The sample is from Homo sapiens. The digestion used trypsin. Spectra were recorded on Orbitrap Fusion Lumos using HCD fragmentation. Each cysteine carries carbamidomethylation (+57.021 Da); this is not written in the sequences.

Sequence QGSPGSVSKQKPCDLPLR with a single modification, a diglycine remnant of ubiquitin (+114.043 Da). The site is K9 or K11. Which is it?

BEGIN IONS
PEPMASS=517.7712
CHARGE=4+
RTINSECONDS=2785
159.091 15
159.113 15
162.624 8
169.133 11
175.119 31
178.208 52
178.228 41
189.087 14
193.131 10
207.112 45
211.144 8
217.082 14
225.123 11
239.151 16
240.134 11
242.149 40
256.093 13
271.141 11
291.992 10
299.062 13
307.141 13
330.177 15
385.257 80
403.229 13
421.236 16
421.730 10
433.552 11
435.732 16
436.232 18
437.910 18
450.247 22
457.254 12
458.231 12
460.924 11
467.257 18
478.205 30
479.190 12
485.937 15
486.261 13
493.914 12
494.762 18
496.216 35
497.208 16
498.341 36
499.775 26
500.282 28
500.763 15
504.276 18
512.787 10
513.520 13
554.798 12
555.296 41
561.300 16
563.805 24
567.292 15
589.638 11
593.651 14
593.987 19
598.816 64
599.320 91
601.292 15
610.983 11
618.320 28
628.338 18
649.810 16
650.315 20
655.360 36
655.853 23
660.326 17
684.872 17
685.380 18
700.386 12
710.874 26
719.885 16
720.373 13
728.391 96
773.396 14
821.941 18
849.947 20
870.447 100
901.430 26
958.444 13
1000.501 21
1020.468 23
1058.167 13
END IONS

Ion(s) y8²⁺ at 499.775 and y9²⁺ at 563.805: match for K9, no match for K11. Localized to K9: QGSPGSVSK[GG]QKPCDLPLR.

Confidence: 98%
Explained peaks: y1 175.119; y3²⁺ 193.131; b3-NH3 256.093; y3 385.257; y7²⁺ 435.732; b6-H2O 496.216; y4 498.341; y8²⁺ 499.775; precursor-NH3⁴⁺ 513.520; y9-H2O²⁺ 554.798; y9-NH3²⁺ 555.296; y9²⁺ 563.805; y15³⁺ 599.320; y16³⁺ 628.338; y10²⁺ 684.872; y11-NH3²⁺ 719.885; y11²⁺ 728.391; y6 773.396; y14²⁺ 849.947; y7 870.447